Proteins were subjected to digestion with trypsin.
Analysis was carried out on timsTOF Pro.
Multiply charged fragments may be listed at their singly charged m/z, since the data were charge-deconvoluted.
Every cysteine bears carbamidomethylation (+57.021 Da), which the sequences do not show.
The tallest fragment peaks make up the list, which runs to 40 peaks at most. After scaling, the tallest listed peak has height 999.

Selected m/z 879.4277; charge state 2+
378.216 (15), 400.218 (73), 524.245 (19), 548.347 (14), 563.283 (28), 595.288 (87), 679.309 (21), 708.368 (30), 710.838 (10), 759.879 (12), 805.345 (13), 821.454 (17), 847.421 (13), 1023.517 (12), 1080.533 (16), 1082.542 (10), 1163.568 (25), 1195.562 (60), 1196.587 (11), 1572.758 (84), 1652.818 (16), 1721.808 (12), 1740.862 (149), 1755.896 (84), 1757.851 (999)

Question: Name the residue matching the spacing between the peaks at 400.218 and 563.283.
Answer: The separation is 163.065, consistent with tyrosine (Y) at residue mass 163.063.

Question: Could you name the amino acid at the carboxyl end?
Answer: Arginine (R).

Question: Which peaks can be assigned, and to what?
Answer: {"524.25": "y4", "595.29": "y5 +A", "708.37": "y6 +I", "821.45": "y7 +L", "1023.52": "y9 +SD", "1080.53": "y10 +G", "1195.56": "y11 +D", "1572.76": "y13 +K[hydroxyisobutyryl]Y", "400.22": "b3 +ANK[hydroxyisobutyryl]", "563.28": "b4 +Y", "1163.57": "b10", "805.35": "b7-NH3", "847.42": "prec-CH4SO(2+)"}

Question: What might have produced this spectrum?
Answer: ANK[hydroxyisobutyryl]YDGSDLIAM[Oxidation]TTR (prob. 0.90)

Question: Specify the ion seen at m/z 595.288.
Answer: Peak m/z 595.288 -> y5: the last 5 residues (AMTTR), charge 1+.

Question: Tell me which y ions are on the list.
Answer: y4, y5, y6, y7, y9, y10, y11 and y13.

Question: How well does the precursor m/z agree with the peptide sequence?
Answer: A theoretical m/z of 879.4224 puts the error at +6.1 ppm.